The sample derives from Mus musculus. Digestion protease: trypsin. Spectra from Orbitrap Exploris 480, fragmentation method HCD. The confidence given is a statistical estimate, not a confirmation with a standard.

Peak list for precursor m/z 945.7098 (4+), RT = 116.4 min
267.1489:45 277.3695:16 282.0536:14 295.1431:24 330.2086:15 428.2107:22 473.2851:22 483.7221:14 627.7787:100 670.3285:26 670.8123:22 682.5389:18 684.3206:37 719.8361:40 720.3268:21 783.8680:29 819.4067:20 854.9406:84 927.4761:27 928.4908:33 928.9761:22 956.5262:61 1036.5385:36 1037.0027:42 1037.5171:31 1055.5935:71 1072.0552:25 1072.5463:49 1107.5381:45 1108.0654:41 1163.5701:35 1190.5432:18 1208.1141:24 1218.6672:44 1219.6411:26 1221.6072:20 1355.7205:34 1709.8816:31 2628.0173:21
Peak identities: y4 (473.2851) | y10 (956.5262) | y11 +V (1055.5935) | y12 +Y (1218.6672) | y13 +H (1355.7205) | y17(2+) (854.9406) | y18(2+) +F (928.4908) | y20(2+) +SE (1036.5385) | y21(2+) +A (1072.0552) | y22(2+) +A (1107.5381) | b2 +FF (295.1431) | b10(2+) (627.7787) | b11(2+) +I (684.3206) | b12(2+) +A (719.8361) | b13(2+) +Q (783.8680) | a2 (267.1489)
Putative IDs: {"FFSDKETFHDIAQAASEFPGAQHYVGGNAALIGQR": "90%"}
Modified residues: none; Precursor mass error: -0.7 ppm; Share of listed intensity explained: 56%; Backbone bonds with an ion: 14 of 34; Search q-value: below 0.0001; Protein: ADP-dependent glucokinase (Adpgk, Q8VDL4); Protein positions: 132-166; Species: Mus musculus; Order taken from the database: S3-D10, S16-E17, P19-Q22, G26-L31, I32-R35